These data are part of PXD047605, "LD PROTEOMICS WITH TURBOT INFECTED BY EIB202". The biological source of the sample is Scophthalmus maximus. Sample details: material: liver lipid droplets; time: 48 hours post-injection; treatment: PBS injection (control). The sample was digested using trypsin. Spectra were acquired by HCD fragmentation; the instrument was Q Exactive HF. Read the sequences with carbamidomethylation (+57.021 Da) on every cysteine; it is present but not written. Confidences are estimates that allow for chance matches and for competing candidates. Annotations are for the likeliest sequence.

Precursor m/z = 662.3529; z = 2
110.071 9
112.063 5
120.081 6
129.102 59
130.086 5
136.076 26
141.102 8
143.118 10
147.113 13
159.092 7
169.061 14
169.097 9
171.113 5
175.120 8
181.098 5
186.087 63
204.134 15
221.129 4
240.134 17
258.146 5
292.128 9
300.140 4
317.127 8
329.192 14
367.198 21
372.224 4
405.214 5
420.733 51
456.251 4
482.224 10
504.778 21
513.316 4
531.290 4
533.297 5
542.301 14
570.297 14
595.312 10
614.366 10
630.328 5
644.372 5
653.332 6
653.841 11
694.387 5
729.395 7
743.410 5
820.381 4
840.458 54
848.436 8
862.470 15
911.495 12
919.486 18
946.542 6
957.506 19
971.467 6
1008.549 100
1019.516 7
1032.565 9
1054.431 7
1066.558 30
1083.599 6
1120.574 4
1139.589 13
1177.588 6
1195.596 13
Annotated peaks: y1 (147.113), y2 (204.134), y3 (367.198), y4 (482.224), y5 (595.312), y6 (694.387), y8 (862.470), y9 (919.486), y10 (1066.558), y11 (1195.596), b2 (258.146), b3 (405.214), b6 (630.328), b7 (729.395), b9 (957.506), b10 (1120.574), b11 (1177.588), y1-H2O (129.102), y1-NH3 (130.086), b2-H2O (240.134), prec-NH3(2+) (653.841), Imm-F (120.081), Imm-Y (136.076)
Proposed sequence: KEFGPAVIDYGK
Probability: 0.99
Next best: nothing close
Modified residues: none; Chemical formula: C62H94N14O18; Calculated mass: 1322.6871 Da; Backbone bonds with an ion: 10 of 11; Observed mass: 1322.691 Da